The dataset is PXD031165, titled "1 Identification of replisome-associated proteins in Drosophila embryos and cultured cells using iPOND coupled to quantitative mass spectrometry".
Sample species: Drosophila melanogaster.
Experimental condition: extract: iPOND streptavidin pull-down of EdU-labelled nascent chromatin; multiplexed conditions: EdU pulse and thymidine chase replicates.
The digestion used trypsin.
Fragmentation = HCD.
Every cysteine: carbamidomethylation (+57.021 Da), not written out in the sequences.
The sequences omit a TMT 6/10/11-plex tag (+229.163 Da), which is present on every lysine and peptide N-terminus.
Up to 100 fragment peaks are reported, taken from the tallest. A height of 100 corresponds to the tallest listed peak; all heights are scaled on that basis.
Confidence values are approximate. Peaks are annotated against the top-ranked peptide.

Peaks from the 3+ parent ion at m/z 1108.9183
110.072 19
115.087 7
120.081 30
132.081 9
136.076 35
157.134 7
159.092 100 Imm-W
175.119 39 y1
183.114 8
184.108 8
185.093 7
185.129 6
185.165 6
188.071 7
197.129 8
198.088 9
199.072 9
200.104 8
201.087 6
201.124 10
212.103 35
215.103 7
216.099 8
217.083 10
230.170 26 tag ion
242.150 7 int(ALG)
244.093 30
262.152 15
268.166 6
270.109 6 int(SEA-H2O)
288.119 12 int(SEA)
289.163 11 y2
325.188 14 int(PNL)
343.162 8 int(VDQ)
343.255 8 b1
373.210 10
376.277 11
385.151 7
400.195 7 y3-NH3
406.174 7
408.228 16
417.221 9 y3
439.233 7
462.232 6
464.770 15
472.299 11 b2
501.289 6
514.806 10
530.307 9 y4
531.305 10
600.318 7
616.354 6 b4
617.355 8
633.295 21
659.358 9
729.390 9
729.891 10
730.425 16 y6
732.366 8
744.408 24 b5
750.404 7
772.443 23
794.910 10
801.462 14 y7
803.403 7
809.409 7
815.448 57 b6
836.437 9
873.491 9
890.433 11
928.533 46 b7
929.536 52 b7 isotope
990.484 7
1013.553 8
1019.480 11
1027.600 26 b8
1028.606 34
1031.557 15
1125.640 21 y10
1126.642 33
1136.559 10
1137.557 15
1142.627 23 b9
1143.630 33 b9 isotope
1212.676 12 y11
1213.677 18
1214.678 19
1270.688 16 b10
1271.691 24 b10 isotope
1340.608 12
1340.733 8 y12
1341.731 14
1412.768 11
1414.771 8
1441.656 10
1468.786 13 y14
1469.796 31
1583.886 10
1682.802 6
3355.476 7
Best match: LEGSQALVDQWSEALGAQSPNLASLLQNR
How sure: 99%
Alternative assignments: none close
Modified residues: only the fixed ones | Backbone bonds with an ion: 19 of 28 | Neutral mass: 3323.733 Da